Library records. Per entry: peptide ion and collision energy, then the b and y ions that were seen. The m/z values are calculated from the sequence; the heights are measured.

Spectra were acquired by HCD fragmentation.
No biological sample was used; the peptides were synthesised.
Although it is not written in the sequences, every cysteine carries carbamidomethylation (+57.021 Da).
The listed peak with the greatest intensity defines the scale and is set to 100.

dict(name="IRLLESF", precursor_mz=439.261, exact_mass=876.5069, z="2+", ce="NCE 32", mz_values=np.array([166.09, 253.12, 270.19, 383.28, 496.36, 625.40, 712.44, 764.43]), intensity_values=np.array([100, 36, 16, 10, 31, 82, 32, 5]), annotation=["y1", "y2", "b2", "b3", "b4", "b5", "b6", "y6"])

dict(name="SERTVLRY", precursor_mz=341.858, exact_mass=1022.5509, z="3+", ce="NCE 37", mz_values=np.array([182.08, 187.10, 217.08, 287.15, 338.18, 373.18, 404.25, 451.27, 468.77, 474.23, 550.33, 573.30, 651.38]), intensity_values=np.array([9, 4, 9, 1, 35, 41, 20, 100, 19, 18, 17, 2, 15]), annotation=["y1", "b3²⁺", "b2", "b5²⁺", "y2", "b3", "y6²⁺", "y3", "y7²⁺", "b4", "y4", "b5", "y5"])

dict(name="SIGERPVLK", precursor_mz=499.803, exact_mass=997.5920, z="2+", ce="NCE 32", mz_values=np.array([147.11, 201.12, 258.14, 260.20, 370.21, 399.75, 456.29, 543.29, 612.42, 739.41, 741.46, 798.48, 852.49, 911.57]), intensity_values=np.array([24, 17, 2, 10, 2, 8, 10, 5, 4, 23, 4, 100, 30, 1]), annotation=["y1", "b2", "b3", "y2", "b7²⁺", "y7²⁺", "y8²⁺", "b5", "y5", "b7", "y6", "y7", "b8", "y8"])

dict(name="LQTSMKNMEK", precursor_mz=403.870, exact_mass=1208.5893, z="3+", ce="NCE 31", mz_values=np.array([147.11, 242.15, 276.16, 325.17, 390.69, 407.20, 430.23, 434.21, 484.73, 521.24, 532.25, 548.76, 649.33, 780.37, 803.41, 867.41, 968.45]), intensity_values=np.array([100, 27, 27, 8, 17, 27, 3, 37, 56, 72, 3, 9, 66, 43, 3, 53, 12]), annotation=["y1", "b2", "y2", "y5²⁺", "y6²⁺", "y3", "b4", "y7²⁺", "y8²⁺", "y4", "b9²⁺", "y9²⁺", "y5", "y6", "b7", "y7", "y8"])

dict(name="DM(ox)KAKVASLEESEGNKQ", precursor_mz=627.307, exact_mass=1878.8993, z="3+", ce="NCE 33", mz_values=np.array([147.08, 195.11, 263.07, 275.17, 295.65, 331.66, 345.19, 380.70, 389.21, 391.16, 424.22, 446.24, 462.20, 480.76, 545.28, 575.28, 590.30, 609.81, 653.32, 662.31, 689.37, 709.86, 745.38, 746.35, 760.40, 791.35, 803.37, 809.43, 847.43, 920.40, 960.52, 1033.48, 1089.56, 1120.51, 1191.55, 1218.60, 1290.62]), intensity_values=np.array([60, 7, 50, 48, 2, 5, 5, 7, 14, 14, 14, 72, 24, 16, 20, 31, 13, 15, 8, 100, 16, 7, 10, 5, 18, 63, 4, 17, 16, 56, 10, 9, 9, 9, 6, 7, 3]), annotation=["y1", "y3²⁺", "b2", "y2", "b5²⁺", "y6²⁺", "b6²⁺", "b7²⁺", "y3", "b3", "b8²⁺", "y4", "b4", "b9²⁺", "b10²⁺", "y5", "b5", "b11²⁺", "b12²⁺", "y6", "b6", "y13²⁺", "y14²⁺", "b14²⁺", "b7", "y7", "b15²⁺", "y15²⁺", "b8", "y8", "b9", "y9", "b10", "y10", "y11", "b11", "y12"])

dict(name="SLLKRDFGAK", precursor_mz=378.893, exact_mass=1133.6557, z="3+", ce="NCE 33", mz_values=np.array([147.11, 201.12, 218.15, 275.17, 347.19, 411.24, 422.24, 459.26, 467.78, 524.32, 537.27, 693.37, 821.46]), intensity_values=np.array([64, 32, 18, 16, 8, 50, 37, 16, 100, 10, 7, 25, 17]), annotation=["y1", "b2", "y2", "y3", "y6²⁺", "y7²⁺", "y4", "b8²⁺", "y8²⁺", "y9²⁺", "y5", "y6", "y7"])

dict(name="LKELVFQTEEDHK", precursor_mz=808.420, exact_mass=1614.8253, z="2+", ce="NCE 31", mz_values=np.array([147.11, 242.19, 284.17, 371.23, 484.31, 528.24, 583.38, 730.45, 751.88, 758.33, 886.39, 1033.46, 1132.53, 1245.61, 1332.67, 1374.65]), intensity_values=np.array([16, 63, 57, 39, 15, 13, 16, 9, 27, 31, 20, 100, 52, 47, 12, 45]), annotation=["y1", "b2", "y2", "b3", "b4", "y4", "b5", "b6", "y12²⁺", "y6", "y7", "y8", "y9", "y10", "b11", "y11"])

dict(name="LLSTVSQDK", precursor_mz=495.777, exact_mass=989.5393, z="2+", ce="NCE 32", mz_values=np.array([147.11, 227.18, 262.14, 314.21, 390.20, 477.23, 576.30, 677.35, 764.38, 877.46]), intensity_values=np.array([4, 22, 5, 3, 5, 25, 17, 13, 100, 13]), annotation=["y1", "b2", "y2", "b3", "y3", "y4", "y5", "y6", "y7", "y8"])

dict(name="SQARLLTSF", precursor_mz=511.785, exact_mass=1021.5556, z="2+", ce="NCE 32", mz_values=np.array([166.09, 216.10, 253.12, 278.66, 287.14, 335.21, 354.17, 385.73, 443.24, 556.32, 669.40, 736.44, 770.45, 807.47, 857.48]), intensity_values=np.array([100, 26, 82, 2, 3, 3, 7, 4, 15, 22, 69, 9, 66, 59, 41]), annotation=["y1", "b2", "y2", "b5²⁺", "b3", "b6²⁺", "y3", "b7²⁺", "b4", "b5", "b6", "y6", "b7", "y7", "b8"])

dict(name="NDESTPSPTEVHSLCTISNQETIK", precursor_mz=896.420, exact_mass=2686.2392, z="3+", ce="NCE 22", mz_values=np.array([230.08, 359.12, 446.15, 547.20, 731.28, 815.42, 819.42, 978.99, 1022.50, 1071.03, 1121.55, 1165.07, 1193.58, 1229.59]), intensity_values=np.array([22, 24, 11, 13, 2, 4, 4, 11, 2, 100, 20, 22, 2, 5]), annotation=["b2", "b3", "b4", "b5", "b7", "y14²⁺", "y7", "y17²⁺", "y18²⁺", "y19²⁺", "y20²⁺", "y21²⁺", "y10", "y22²⁺"])

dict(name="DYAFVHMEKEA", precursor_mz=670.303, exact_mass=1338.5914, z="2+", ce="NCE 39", mz_values=np.array([279.10, 347.19, 350.13, 372.67, 422.21, 476.24, 497.21, 596.27, 607.28, 733.33, 744.33, 843.40, 864.37, 990.47, 993.41, 1061.51]), intensity_values=np.array([100, 14, 60, 8, 1, 5, 17, 3, 8, 6, 14, 9, 2, 2, 2, 3]), annotation=["b2", "y3", "b3", "y6²⁺", "y7²⁺", "y4", "b8²⁺", "b5", "y5", "b6", "y6", "y7", "b7", "y8", "b8", "y9"])